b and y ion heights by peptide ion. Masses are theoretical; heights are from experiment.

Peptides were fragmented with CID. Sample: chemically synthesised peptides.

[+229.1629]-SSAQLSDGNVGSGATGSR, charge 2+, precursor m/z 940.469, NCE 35
1705.819 (6) (b17)
1563.736 (6) (y17)
1561.766 (2) (b15)
1476.704 (4) (y16)
1460.718 (4) (b14)
1405.667 (6) (y15)
1389.681 (2) (b13)
1332.659 (4) (b12)
1277.608 (13) (y14)
1245.627 (4) (b11)
1188.606 (13) (b10)
1164.524 (26) (y13)
1089.537 (9) (b9)
1077.492 (8) (y12)
975.494 (7) (b8)
962.465 (95) (y11)
918.473 (100) (b7)
905.444 (10) (y10)
803.446 (12) (b6)
791.401 (7) (y9)
782.372 (3) (y17^2+)
716.414 (17) (b5)
703.337 (5) (y15^2+)
692.332 (20) (y8)
639.308 (2) (y14^2+)
635.311 (4) (y7)
603.330 (21) (b4)
582.766 (1) (y13^2+)
548.279 (4) (y6)
539.250 (1) (y12^2+)
491.257 (2) (y5)
475.271 (6) (b3)
420.220 (2) (y4)
404.234 (7) (b2)
317.202 (3) (b1)

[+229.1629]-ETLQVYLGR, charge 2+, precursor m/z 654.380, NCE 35
1133.640 (28) (b8)
1076.619 (30) (b7)
963.535 (58) (b6)
949.547 (76) (y8)
848.499 (28) (y7)
800.472 (100) (b5)
735.415 (25) (y6)
701.403 (76) (b4)
607.356 (21) (y5)
573.345 (26) (b3)
508.288 (25) (y4)
475.277 (1) (y8^2+)
460.260 (25) (b2)
359.213 (40) (b1)
345.224 (6) (y3)
232.140 (5) (y2)

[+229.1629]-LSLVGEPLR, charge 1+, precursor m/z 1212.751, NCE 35
1038.640 (33) (b8)
925.556 (13) (b7)
870.504 (5) (y8)
828.503 (100) (b6)
783.472 (4) (y7)
699.460 (26) (b5)
670.388 (3) (y6)
642.439 (38) (b4)
571.320 (3) (y5)
543.370 (29) (b3)
430.286 (15) (b2)
385.256 (14) (y3)
343.254 (2) (b1)

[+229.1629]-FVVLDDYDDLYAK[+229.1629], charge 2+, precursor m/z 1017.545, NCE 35
1658.815 (20) (b12)
1657.852 (13) (y12)
1587.778 (17) (b11)
1558.784 (28) (y11)
1459.715 (50) (y10)
1424.715 (21) (b10)
1346.631 (47) (y9)
1311.631 (76) (b9)
1231.604 (88) (y8)
1196.604 (50) (b8)
1116.578 (81) (y7)
1081.577 (13) (b7)
953.514 (26) (y6)
918.513 (87) (b6)
838.487 (72) (y5)
829.430 (1) (y12^2+)
803.486 (100) (b5)
723.460 (87) (y4)
688.460 (32) (b4)
610.376 (26) (y3)
575.375 (54) (b3)
477.261 (8) (y6^2+)
476.307 (50) (b2)
447.313 (27) (y2)
377.239 (24) (b1)
376.276 (27) (y1)

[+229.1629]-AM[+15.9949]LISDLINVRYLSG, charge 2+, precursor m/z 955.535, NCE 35
1609.862 (3) (y14)
1462.826 (9) (y13)
1349.742 (17) (y12)
1315.749 (5) (b10)
1236.658 (34) (y11)
1216.681 (5) (b9)
1149.626 (10) (y10)
1102.638 (9) (b8)
1034.599 (100) (y9)
989.554 (7) (b7)
921.515 (8) (y8)
918.019 (10) (b14^2+)
876.470 (40) (b6)
874.503 (15) (b13^2+)
817.961 (5) (b12^2+)
808.431 (15) (y7)
761.443 (3) (b5)
736.429 (9) (b11^2+)
694.388 (6) (y6)
674.411 (8) (b4)
595.320 (9) (y5)
561.327 (6) (b3)
448.243 (4) (b2)
301.207 (5) (b1)

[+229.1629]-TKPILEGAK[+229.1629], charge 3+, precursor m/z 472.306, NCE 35
782.534 (2) (b5)
746.461 (3) (y5)
669.450 (2) (b4)
633.377 (7) (y4)
556.366 (4) (b3)
542.850 (1) (y8^2+)
520.321 (8) (b8^2+)
504.334 (14) (y3)
484.803 (5) (b7^2+)
478.803 (9) (y7^2+)
459.313 (15) (b2)
456.292 (100) (b6^2+)
447.313 (10) (y2)
391.771 (11) (b5^2+)
376.276 (11) (y1)
373.734 (3) (y5^2+)
335.228 (2) (b4^2+)
317.192 (2) (y4^2+)
230.160 (2) (b2^2+)

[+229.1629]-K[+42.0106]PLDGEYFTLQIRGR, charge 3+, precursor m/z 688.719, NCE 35
1339.712 (1) (y11)
1322.683 (1) (b9)
1221.635 (4) (b8)
1074.567 (9) (b7)
990.584 (1) (y8)
945.520 (8) (b14^2+)
917.009 (8) (b13^2+)
911.504 (21) (b6)
843.516 (3) (y7)
838.958 (2) (b12^2+)
832.941 (63) (y14^2+)
784.415 (3) (y13^2+)
782.461 (5) (b5)
742.468 (4) (y6)
727.873 (6) (y12^2+)
725.440 (42) (b4)
718.387 (1) (b10^2+)
670.359 (100) (y11^2+)
661.845 (15) (b9^2+)
641.849 (1) (y10^2+)
629.384 (3) (y5)
611.321 (4) (b8^2+)
610.413 (6) (b3)
577.327 (29) (y9^2+)
537.787 (4) (b7^2+)
501.326 (2) (y4)
495.796 (4) (y8^2+)
456.255 (3) (b6^2+)
422.262 (2) (y7^2+)
400.276 (23) (b1)
388.242 (1) (y3)
363.223 (2) (b4^2+)
232.140 (1) (y2)

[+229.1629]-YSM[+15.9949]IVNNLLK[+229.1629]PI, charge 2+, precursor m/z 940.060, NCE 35
1293.707 (4) (b9)
1180.623 (4) (b8)
1139.735 (4) (y8)
1040.667 (4) (y7)
874.513 (16) (b11^2+)
839.453 (5) (b5)
825.986 (100) (b10^2+)
812.581 (12) (y5)
740.385 (4) (b4)
700.431 (2) (y10^2+)
699.497 (4) (y4)
627.301 (5) (b3)
586.413 (5) (y3)
393.234 (2) (b1)

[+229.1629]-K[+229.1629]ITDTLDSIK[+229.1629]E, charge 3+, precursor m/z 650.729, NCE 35
1363.752 (1) (y10)
1250.668 (2) (y9)
1245.745 (2) (b7)
1149.620 (2) (y8)
1034.593 (22) (y7)
1017.634 (2) (b5)
933.545 (4) (y6)
916.587 (3) (b4)
820.461 (18) (y5)
723.434 (7) (b9^2+)
705.434 (37) (y4)
700.512 (2) (b2)
666.892 (16) (b8^2+)
623.376 (51) (b7^2+)
618.402 (6) (y3)
587.428 (4) (b1)
565.863 (11) (b6^2+)
509.321 (19) (b5^2+)
505.318 (17) (y2)
458.797 (100) (b4^2+)
410.734 (3) (y5^2+)
401.284 (5) (b3^2+)
350.760 (5) (b2^2+)
294.218 (4) (b1^2+)